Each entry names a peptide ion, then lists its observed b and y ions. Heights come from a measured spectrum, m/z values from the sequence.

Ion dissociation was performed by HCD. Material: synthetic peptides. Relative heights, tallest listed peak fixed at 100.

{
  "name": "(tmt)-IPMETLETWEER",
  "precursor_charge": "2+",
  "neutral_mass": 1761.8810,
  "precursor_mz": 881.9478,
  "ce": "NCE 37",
  "ms2": {"175.119": [33, "y1"], "304.162": [27, "y2"], "343.254": [100, "b1"], "433.204": [4, "y3"], "440.307": [2, "b2"], "571.348": [3, "b3"], "619.283": [5, "y4"], "700.390": [6, "b4"], "710.824": [1, "y11^2"], "720.331": [21, "y5"], "801.438": [8, "b5"], "914.522": [4, "b6"], "962.458": [6, "y7"], "1043.564": [8, "b7"], "1063.505": [14, "y8"], "1144.612": [5, "b8"], "1192.548": [8, "y9"], "1323.589": [7, "y10"], "1420.641": [94, "y11"], "1459.734": [2, "b10"], "1588.777": [3, "b11"]}
}

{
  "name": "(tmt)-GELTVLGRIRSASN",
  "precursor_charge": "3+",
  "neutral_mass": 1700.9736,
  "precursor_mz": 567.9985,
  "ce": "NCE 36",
  "ms2": {"133.061": [40, "y1"], "220.093": [20, "y2"], "416.234": [40, "b2"], "528.324": [40, "b8^2"], "529.318": [60, "b3"], "630.366": [100, "b4"], "729.434": [80, "b5"]}
}

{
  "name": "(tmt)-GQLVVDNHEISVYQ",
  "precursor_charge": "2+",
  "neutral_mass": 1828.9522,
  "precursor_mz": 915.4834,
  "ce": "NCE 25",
  "ms2": {"147.076": [3, "y1"], "310.140": [14, "y2"], "409.208": [1, "y3"], "415.250": [1, "b2"], "496.240": [4, "y4"], "528.334": [3, "b3"], "546.804": [11, "b8^2"], "609.324": [4, "y5"], "611.325": [74, "b9^2"], "627.403": [5, "b4"], "667.867": [100, "b10^2"], "711.383": [62, "b11^2"], "726.471": [5, "b5"], "760.917": [41, "b12^2"], "841.498": [15, "b6"], "842.449": [56, "b13^2"], "875.426": [3, "y7"], "955.541": [5, "b7"], "989.469": [4, "y8"], "1092.600": [5, "b8"], "1104.496": [1, "y9"], "1203.564": [1, "y10"], "1221.642": [7, "b9"], "1334.727": [5, "b10"], "1520.827": [1, "b12"]}
}

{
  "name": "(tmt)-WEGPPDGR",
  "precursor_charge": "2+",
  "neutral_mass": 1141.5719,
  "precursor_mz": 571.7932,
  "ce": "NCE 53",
  "ms2": {"175.119": [22, "y1"], "232.140": [100, "y2"], "347.167": [1, "y3"], "416.250": [15, "b1"], "444.220": [2, "y4"], "541.273": [3, "y5"], "545.292": [17, "b2"], "598.294": [6, "y6"], "602.314": [18, "b3"]}
}

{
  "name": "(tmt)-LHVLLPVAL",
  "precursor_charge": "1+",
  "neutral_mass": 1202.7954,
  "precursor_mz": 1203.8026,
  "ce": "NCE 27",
  "ms2": {"343.254": [2, "b1"], "399.260": [1, "y4"], "480.313": [9, "b2"], "579.382": [20, "b3"], "692.466": [37, "b4"], "805.550": [100, "b5"], "861.556": [4, "y8"], "902.602": [2, "b6"], "1001.671": [9, "b7"], "1072.708": [11, "b8"]}
}